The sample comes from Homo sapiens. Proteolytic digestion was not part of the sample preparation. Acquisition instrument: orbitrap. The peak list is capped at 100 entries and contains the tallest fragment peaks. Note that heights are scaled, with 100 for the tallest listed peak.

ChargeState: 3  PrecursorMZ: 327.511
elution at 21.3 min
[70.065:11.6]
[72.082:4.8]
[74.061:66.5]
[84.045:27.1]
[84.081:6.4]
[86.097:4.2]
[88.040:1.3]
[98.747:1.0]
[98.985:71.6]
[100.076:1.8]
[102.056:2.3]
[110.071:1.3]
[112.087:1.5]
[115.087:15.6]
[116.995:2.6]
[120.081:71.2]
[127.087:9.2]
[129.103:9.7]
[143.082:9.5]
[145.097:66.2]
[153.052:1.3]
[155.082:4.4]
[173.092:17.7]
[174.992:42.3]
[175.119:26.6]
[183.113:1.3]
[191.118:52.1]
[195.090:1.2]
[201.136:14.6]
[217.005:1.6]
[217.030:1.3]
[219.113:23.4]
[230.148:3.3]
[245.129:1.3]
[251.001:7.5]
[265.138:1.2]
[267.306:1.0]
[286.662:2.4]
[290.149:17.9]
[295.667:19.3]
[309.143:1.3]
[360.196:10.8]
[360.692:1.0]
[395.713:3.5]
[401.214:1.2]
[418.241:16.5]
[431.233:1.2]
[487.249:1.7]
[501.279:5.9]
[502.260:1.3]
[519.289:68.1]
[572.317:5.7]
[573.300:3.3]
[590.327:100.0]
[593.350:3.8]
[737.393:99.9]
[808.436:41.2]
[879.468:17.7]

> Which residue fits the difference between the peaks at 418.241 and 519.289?
For a gap of 101.048, the match is threonine (T), with residue mass 101.048.

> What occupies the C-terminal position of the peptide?
It is arginine (R).

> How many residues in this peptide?
It contains 9 residues.

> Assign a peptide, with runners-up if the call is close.
TAAFATKDR (99%)

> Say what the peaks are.
74.061 -> a1 | 84.081 -> imm. K-NH3 | 88.040 -> imm. D | 112.087 -> imm. R-NH3 | 115.087 -> int. AA-CO | 120.081 -> imm. F | 143.082 -> int. AA | 145.097 -> a2 | 155.082 -> b2-H2O | 173.092 -> b2 | 175.119 -> y1 | 191.118 -> int. AF-CO | 219.113 -> int. AF | 230.148 -> int. TK | 286.662 -> y5-H2O^2 | 290.149 -> y2 | 295.667 -> y5^2 | 360.196 -> y6-H2O^2 | 360.692 -> y6-NH3^2 | 395.713 -> y7-H2O^2 | 401.214 -> y3-NH3 | 418.241 -> y3 | 431.233 -> y8-H2O^2 | 501.279 -> y4-H2O | 502.260 -> y4-NH3 | 519.289 -> y4 | 572.317 -> y5-H2O | 573.300 -> y5-NH3 | 590.327 -> y5 | 737.393 -> y6 | 808.436 -> y7 | 879.468 -> y8

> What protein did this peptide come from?
Vascular endothelial zinc finger 1 (VEZF1, Q14119), residues 267 to 275.